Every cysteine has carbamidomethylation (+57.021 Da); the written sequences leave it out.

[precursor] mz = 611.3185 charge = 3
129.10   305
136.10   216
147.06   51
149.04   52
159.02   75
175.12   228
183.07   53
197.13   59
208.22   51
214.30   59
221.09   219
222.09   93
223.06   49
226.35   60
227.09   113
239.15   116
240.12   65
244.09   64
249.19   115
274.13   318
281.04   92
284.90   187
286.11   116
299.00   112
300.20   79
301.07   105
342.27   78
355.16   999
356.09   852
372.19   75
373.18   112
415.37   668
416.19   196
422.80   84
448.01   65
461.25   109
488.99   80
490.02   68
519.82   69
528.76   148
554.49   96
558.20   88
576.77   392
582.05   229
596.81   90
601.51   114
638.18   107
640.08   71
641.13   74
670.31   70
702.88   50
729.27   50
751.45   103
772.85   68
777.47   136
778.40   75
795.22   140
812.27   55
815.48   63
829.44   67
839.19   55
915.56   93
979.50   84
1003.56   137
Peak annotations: 175.12 -> y1 +R | 373.18 -> y3 +PT | 415.37 -> y8^2 | 582.05 -> y11^2 +FAD | 638.18 -> y12^2 +L | 702.88 -> y13^2 +E | 751.45 -> y14^2 +P | 795.22 -> y15^2 +S | 244.09 -> b2 +SR | 670.31 -> b6 | 1003.56 -> b9 +FAD | 355.16 -> y3-H2O | 227.09 -> b2-NH3
Assignment: SRSPELFADGATARPTR
Assignment confidence: 99%
Runners-up: none in contention
Formula: C77H126N26O26
Calculated monoisotopic mass: 1830.9337 Da
Matched intensity: 33%
Bond coverage: 8 of 16
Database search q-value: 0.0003
Protein: GntR family transcriptional regulator (MSMEI_2837, I7G7S7)
Residues: 212-228
Organism: Mycolicibacterium smegmatis
Precursor neutral mass: 1830.934 Da

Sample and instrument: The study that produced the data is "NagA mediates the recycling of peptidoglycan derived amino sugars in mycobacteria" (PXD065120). The biological source of the sample is Mycolicibacterium smegmatis. Sample details: material: whole cells; medium: Middlebrook 7H9; time: mid-exponential phase (OD600 0.8); genotype: nagA deletion mutant. Digestion: trypsin. What were the spectra measured on? Orbitrap Fusion. Fragment tolerance: 0.5 m/z.